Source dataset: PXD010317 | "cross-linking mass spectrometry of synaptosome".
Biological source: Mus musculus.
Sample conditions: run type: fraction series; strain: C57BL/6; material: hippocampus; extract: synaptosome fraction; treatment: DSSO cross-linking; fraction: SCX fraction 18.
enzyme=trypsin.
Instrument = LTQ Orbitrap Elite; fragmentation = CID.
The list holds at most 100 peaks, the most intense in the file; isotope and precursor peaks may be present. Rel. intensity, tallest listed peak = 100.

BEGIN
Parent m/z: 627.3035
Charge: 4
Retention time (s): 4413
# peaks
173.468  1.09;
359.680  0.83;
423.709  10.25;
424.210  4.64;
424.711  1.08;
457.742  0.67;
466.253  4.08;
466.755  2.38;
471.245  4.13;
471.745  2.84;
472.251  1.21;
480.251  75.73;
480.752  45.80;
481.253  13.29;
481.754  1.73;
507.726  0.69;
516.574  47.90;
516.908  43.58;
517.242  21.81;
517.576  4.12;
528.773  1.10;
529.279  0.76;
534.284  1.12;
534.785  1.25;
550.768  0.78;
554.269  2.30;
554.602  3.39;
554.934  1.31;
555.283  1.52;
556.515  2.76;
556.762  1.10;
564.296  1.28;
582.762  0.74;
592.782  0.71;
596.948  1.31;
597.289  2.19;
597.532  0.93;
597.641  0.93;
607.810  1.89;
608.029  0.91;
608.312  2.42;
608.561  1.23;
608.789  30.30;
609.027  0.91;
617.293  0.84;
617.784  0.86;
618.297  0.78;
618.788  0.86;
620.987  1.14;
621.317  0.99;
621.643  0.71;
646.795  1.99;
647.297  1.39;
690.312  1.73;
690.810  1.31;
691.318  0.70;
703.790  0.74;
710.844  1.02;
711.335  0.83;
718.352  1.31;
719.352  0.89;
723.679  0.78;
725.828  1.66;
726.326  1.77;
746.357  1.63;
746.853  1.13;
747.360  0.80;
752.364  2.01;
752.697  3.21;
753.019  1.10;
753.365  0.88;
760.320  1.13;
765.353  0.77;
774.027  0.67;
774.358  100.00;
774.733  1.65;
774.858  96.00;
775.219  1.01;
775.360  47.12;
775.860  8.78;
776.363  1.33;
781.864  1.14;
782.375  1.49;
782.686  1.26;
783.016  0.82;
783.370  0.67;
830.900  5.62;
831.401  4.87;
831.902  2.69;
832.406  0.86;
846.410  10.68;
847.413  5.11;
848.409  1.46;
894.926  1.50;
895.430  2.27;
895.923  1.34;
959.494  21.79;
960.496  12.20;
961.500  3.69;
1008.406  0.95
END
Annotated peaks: 646.795 -> y10++, 690.312 -> y11++ +S, 725.828 -> y12++ +A, 774.358 -> y13++ +P, 516.574 -> y13+++, 830.900 -> y14++ +I, 554.269 -> y14+++, 894.926 -> y15++ +Q, 555.283 -> b5, 718.352 -> b6 +Y, 359.680 -> b6++, 846.410 -> b7 +Q, 423.709 -> b7++, 959.494 -> b8 +I, 480.251 -> b8++, 528.773 -> b9++ +P, 564.296 -> b10++ +A, 607.810 -> b11++ +S, 765.353 -> y13-H2O++, 471.245 -> b8-H2O++, 424.210 -> b7++ 13C, 424.711 -> b7++ 13C2, 471.745 -> b8-H2O++ 13C, 472.251 -> b8-H2O++ 13C2, 480.752 -> b8++ 13C, 481.253 -> b8++ 13C2, 481.754 -> b8++ 13C3, 516.908 -> y13+++ 13C, 517.242 -> y13+++ 13C2, 517.576 -> y13+++ 13C3, 529.279 -> b9++ 13C, 554.602 -> y14+++ 13C, 554.934 -> y14+++ 13C2, 608.312 -> b11++ 13C, 647.297 -> y10++ 13C, 690.810 -> y11++ 13C, 691.318 -> y11++ 13C2, 719.352 -> b6 13C, 726.326 -> y12++ 13C, 774.858 -> y13++ 13C, 775.360 -> y13++ 13C2, 775.860 -> y13++ 13C3, 831.401 -> y14++ 13C, 831.902 -> y14++ 13C2, 832.406 -> y14++ 13C3, 847.413 -> b7 13C, 848.409 -> b7 13C2, 895.430 -> y15++ 13C, 960.496 -> b8 13C, 961.500 -> b8 13C2
Best match: ARPETYQIPASYQPDEEERAR
Probability correct: 90%
Formula: C107H164N32O38
Monoisotopic mass: 2505.1884 Da
Mass error: -1.4 ppm
Protein: RanBP-type and C3HC4-type zinc finger-containing protein 1 (Rbck1, Q9WUB0)
Measured neutral mass: 2505.185 Da
Stretches of unproven order: A1-T5, Y12-R21